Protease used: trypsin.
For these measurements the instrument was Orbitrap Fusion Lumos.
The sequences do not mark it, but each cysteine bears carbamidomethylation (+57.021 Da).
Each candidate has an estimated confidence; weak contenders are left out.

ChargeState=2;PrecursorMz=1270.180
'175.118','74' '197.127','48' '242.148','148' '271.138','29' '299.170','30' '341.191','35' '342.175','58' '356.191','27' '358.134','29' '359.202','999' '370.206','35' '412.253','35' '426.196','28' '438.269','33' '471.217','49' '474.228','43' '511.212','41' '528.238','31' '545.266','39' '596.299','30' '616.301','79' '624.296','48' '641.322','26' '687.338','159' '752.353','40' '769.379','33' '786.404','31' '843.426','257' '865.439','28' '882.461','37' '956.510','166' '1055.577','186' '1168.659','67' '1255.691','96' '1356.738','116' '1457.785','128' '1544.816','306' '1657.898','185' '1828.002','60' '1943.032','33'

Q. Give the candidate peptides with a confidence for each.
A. AAVLGANDGLLSTTSIVIGVAAADPSR [very high]

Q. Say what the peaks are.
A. y1 (175.118), b3 (242.148), GVAA internal (299.170), y3-H2O (341.191), y3-NH3 (342.175), LGAN internal (356.191), GAND internal (358.134), y3 (359.202), b5 (412.253), y4 (474.228), y5-NH3 (528.238), y5 (545.266), y6 (616.301), y7 (687.338), b9-NH3 (752.353), b9 (769.379), y8 (786.404), y9 (843.426), b10-NH3 (865.439), b10 (882.461), y10 (956.510), y11 (1055.577), y12 (1168.659), y13 (1255.691), y14 (1356.738), y15 (1457.785), y16 (1544.816), y17 (1657.898), y19 (1828.002), y20 (1943.032)

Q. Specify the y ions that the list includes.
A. y1, y3, y4, y5, y6, y7, y8, y9, y10, y11, y12, y13, y14, y15, y16, y17, y19 and y20.

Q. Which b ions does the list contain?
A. b3, b5, b9 and b10.

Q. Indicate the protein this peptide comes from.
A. VIT family protein (Fjoh_4471, A5FBE1), residues 16 to 42.